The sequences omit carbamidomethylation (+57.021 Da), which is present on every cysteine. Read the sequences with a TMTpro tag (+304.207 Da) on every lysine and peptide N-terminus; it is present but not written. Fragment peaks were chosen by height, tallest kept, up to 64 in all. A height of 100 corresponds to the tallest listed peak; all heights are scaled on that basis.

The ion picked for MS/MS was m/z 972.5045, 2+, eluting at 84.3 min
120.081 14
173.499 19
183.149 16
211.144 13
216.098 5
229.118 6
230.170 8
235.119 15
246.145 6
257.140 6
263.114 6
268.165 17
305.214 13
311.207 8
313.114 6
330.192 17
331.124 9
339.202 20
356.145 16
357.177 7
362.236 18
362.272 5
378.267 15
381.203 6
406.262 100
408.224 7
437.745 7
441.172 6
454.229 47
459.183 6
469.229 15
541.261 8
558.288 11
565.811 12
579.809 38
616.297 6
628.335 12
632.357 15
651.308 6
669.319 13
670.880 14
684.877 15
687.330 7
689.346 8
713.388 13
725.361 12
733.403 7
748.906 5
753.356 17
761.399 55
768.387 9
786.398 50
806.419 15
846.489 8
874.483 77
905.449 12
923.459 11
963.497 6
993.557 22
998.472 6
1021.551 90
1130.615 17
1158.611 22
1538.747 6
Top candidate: TPEELFHPLGADSQV
P(correct): 0.99
Modifications: only the fixed ones | Formula: C81[13C]7H135N19[15N]2O28 | Theoretical neutral mass: 1942.9961 Da | Bond coverage: 12 of 14 | Species: Rattus norvegicus
Assignments:
120.081 14 = imm F
173.499 19 = ?
183.149 16 = internal PL-CO
211.144 13 = internal PL
216.098 5 = internal SQ
229.118 6 = y2-NH3
230.170 8 = ?
235.119 15 = internal HP
246.145 6 = y2
257.140 6 = ?
263.114 6 = ?
268.165 17 = internal PLG
305.214 13 = intact tag
311.207 8 = ?
313.114 6 = internal DSQ-H2O
330.192 17 = ?
331.124 9 = internal DSQ
339.202 20 = internal PLGA
356.145 16 = internal PEE
357.177 7 = internal LGAD
362.236 18 = ?
362.272 5 = ?
378.267 15 = a1
381.203 6 = ?
406.262 100 = b1
408.224 7 = ?
437.745 7 = ?
441.172 6 = ?
454.229 47 = internal PLGAD
459.183 6 = ?
469.229 15 = internal PEEL
541.261 8 = internal PLGADS
558.288 11 = ?
565.811 12 = ?
579.809 38 = b7²⁺
616.297 6 = internal PEELF
628.335 12 = b8²⁺
632.357 15 = b3
651.308 6 = ?
669.319 13 = ?
670.880 14 = ?
684.877 15 = b9²⁺
687.330 7 = ?
689.346 8 = y7
713.388 13 = b10²⁺
725.361 12 = ?
733.403 7 = a4
748.906 5 = b11²⁺
753.356 17 = internal PEELFH
761.399 55 = b4
768.387 9 = y8-H2O
786.398 50 = y8
806.419 15 = b12²⁺
846.489 8 = a5
874.483 77 = b5
905.449 12 = y9-H2O
923.459 11 = y9
963.497 6 = prec-H2O²⁺
993.557 22 = a6
998.472 6 = ?
1021.551 90 = b6
1130.615 17 = a7
1158.611 22 = b7
1538.747 6 = y14

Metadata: Species of origin: Rattus norvegicus. Recorded for this sample: material: whole brain. Digestion: trypsin. Recorded with HCD fragmentation (instrument: Orbitrap Fusion).